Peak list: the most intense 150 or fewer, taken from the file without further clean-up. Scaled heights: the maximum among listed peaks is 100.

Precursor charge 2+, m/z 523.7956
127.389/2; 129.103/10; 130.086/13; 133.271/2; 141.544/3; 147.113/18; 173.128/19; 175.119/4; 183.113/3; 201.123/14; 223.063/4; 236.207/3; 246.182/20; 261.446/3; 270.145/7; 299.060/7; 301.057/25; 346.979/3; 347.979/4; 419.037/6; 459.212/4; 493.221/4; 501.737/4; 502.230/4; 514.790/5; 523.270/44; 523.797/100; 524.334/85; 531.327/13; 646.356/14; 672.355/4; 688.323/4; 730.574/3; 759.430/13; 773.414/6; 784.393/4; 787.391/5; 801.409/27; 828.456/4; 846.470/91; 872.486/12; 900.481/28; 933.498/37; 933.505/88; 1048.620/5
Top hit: LSSLDREVK
Conf.: secure, 99%
Modified residues: none; Formula: C44H79N13O16; Backbone bonds with an ion: 7 of 8; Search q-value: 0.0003; Neutral mass: 1045.577 Da; Order not shown by the fragments: R6-E7
Peaks accounted for: y1 (147.11), y2 (246.18), y4 (531.33), y5 (646.36), y6 (759.43), y7 (846.47), y8 (933.50), b2 (201.12), b7 (801.41), b8 (900.48), y1-H2O (129.10), y1-NH3 (130.09), y7-H2O (828.46), b2-H2O (183.11), b3-H2O (270.15), b7-NH3 (784.39), a2 (173.13), a7 (773.41), a8 (872.49), prec-H2O(2+) (514.79), prec(2+) (523.80)

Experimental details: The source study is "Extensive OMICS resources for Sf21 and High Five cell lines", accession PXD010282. Organisms in this study: Spodoptera frugiperda and Trichoplusia ni. Conditions of this sample: strain: High Five; material: cells; extract: tryptic peptides, high pH reversed-phase prefractionated; method: MaxQuant Andromeda peak list, HCD FTMS. Enzyme: trypsin. Multiply charged fragments may be listed at their singly charged m/z, since the data were charge-deconvoluted.